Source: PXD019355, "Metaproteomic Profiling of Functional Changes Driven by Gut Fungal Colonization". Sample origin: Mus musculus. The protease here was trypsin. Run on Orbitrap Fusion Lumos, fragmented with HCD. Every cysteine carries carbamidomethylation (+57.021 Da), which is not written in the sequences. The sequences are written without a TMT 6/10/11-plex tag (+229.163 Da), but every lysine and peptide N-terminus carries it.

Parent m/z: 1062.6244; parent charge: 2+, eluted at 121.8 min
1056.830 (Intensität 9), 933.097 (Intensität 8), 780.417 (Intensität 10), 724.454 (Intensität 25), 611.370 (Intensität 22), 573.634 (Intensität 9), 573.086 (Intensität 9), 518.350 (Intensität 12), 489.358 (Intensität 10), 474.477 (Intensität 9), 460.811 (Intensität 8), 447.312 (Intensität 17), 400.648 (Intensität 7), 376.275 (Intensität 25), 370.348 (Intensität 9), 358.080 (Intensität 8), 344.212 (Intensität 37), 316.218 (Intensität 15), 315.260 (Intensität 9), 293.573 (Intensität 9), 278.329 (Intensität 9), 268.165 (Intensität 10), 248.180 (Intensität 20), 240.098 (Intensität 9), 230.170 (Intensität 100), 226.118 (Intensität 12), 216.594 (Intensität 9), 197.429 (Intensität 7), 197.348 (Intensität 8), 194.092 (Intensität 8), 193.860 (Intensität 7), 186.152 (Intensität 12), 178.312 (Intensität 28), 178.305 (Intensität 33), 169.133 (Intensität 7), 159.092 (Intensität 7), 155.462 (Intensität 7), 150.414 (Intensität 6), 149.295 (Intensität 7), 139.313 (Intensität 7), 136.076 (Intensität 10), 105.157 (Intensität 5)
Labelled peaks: [(376.275, "y1 +K"), (447.312, "y2 +A"), (518.350, "y3 +A"), (344.212, "b1 +N"), (611.370, "b4 +PLG"), (724.454, "b5 +L"), (316.218, "a1"), (268.165, "int(PLG)"), (230.170, "intact tag")]
Proposed peptides:
1) NPLGLIVALDENQAAK, 90%
Share of listed intensity explained: 44%
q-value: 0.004
Taxon: Mus musculus
Measured neutral mass: 2123.234 Da
Order taken from the database: P2-G4, I6-Q13